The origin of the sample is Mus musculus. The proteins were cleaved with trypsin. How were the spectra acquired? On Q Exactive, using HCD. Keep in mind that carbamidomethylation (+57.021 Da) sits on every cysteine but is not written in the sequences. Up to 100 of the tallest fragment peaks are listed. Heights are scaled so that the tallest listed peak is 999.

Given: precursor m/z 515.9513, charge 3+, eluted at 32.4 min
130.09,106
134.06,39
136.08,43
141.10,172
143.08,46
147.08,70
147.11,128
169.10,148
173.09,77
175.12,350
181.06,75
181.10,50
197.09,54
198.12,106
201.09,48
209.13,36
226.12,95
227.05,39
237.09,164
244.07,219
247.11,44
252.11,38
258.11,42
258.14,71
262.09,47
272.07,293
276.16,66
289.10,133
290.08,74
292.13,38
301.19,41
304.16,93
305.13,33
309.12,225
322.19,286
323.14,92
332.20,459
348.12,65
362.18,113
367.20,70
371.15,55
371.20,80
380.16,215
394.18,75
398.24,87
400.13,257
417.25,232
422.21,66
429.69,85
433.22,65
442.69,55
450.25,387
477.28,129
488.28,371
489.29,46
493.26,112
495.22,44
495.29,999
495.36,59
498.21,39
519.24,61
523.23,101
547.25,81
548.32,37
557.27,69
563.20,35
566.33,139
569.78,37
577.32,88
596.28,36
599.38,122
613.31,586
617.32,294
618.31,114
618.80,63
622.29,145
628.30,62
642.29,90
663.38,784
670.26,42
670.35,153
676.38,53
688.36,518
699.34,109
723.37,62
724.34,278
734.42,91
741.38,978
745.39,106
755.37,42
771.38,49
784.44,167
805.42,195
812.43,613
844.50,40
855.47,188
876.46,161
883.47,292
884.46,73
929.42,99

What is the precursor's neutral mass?
1544.832 Da, obtained as 3 × (m/z − 1.00728).

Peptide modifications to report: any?
No modifications to list.

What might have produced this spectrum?
1. LARAEEAAAPAPPGPK	0.99

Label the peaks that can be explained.
147.11 = y1 +K, 301.19 = y3 +GP, 398.24 = y4 +P, 495.29 = y5 +P, 566.33 = y6 +A, 663.38 = y7 +P, 332.20 = y7++, 734.42 = y8 +A, 670.35 = b6, 741.38 = b7 +A, 371.20 = b7++, 812.43 = b8 +A, 883.47 = b9 +A, 130.09 = y1-NH3, 198.12 = b4-NH3++, 723.37 = b7-H2O, 784.44 = a8, 855.47 = a9

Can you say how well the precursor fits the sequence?
Theory gives m/z 515.9510; the error is then +0.6 ppm.